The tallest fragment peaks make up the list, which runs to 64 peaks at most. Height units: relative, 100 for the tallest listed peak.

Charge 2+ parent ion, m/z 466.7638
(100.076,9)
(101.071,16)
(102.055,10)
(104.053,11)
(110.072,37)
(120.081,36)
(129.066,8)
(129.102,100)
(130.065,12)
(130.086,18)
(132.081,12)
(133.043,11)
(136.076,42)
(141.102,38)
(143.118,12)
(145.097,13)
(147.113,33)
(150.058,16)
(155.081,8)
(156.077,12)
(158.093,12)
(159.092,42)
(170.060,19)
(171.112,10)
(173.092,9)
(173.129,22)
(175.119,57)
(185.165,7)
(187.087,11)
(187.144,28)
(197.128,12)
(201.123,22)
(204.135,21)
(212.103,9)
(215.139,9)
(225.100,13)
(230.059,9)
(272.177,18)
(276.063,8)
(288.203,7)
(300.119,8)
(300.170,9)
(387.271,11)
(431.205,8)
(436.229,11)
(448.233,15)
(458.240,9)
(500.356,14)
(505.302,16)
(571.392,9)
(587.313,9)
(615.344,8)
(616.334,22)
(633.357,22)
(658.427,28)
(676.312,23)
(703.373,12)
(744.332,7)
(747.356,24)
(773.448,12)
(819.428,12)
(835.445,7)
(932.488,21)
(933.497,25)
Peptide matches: {"LWQTTVGK": "high, 98%"}
Mods: none | Calculated monoisotopic mass: 931.5127 Da | Error: +0.4 ppm | Intensity explained: 29% | Bonds covered: 5 of 7 | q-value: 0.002 | Precursor neutral mass: 931.513 Da | Residues the ladder does not order: T4-V6
Peaks accounted for:
101.07: imm(Q)
129.10: y1-H2O
130.09: y1-NH3
147.11: y1
159.09: imm(W)
204.14: y2
272.18: a2
300.17: b2
505.30: y5
615.34: y6-H2O
616.33: y6-NH3
633.36: y6
819.43: y7

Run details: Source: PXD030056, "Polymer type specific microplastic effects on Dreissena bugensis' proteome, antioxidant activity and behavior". The biological source of the sample is Dreissena rostriformis bugensis. Recorded for this sample: material: digestive gland. Proteins were cut into peptides with trypsin. Analysis was carried out on Q Exactive HF-X.